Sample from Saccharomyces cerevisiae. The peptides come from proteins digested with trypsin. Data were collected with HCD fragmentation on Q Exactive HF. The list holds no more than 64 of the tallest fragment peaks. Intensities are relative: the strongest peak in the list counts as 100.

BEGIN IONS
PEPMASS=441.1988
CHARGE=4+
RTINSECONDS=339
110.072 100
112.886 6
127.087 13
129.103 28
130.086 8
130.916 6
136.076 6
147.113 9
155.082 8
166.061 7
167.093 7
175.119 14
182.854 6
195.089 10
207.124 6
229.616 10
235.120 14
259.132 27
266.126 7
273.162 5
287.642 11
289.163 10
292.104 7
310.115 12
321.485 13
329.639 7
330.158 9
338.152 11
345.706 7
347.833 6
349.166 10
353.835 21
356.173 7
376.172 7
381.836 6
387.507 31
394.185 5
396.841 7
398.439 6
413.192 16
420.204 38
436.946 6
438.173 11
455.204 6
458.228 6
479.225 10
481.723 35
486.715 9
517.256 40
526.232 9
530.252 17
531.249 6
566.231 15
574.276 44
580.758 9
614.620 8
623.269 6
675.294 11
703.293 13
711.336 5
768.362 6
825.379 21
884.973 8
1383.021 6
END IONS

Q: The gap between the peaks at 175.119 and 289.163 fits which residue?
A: For a gap of 114.044, the match is asparagine (N), with residue mass 114.043.

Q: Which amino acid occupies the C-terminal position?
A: Arginine [R].

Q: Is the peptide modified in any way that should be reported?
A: No, none.

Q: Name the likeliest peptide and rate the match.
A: {"DGHQQHPHGGHGPMNR": "secure"}

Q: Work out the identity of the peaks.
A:
immonium H: 110.072
internal-GP-CO: 127.087
internal-GP: 155.082
internal-GH-CO: 167.093
y1: 175.119
internal-GH: 195.089
internal-HP-CO: 207.124
internal-HP: 235.120
y4^2: 259.132
internal-HQ: 266.126
y5^2: 287.642
y2: 289.163
b3-H2O: 292.104
b3: 310.115
y9^3: 321.485
internal-PHGG: 349.166
y10^3: 353.835
y6^2: 356.173
y7-NH3^2: 376.172
internal-HQQ: 394.185
b11^3: 396.841
y8^2: 413.192
y3: 420.204
p-NH3^4: 436.946
b4: 438.173
y9^2: 481.723
y4: 517.256
b10^2: 526.232
y10^2: 530.252
b5: 566.231
y5: 574.276
b12^2: 623.269
a6: 675.294
b6: 703.293
y6: 711.336
y7: 768.362
y8: 825.379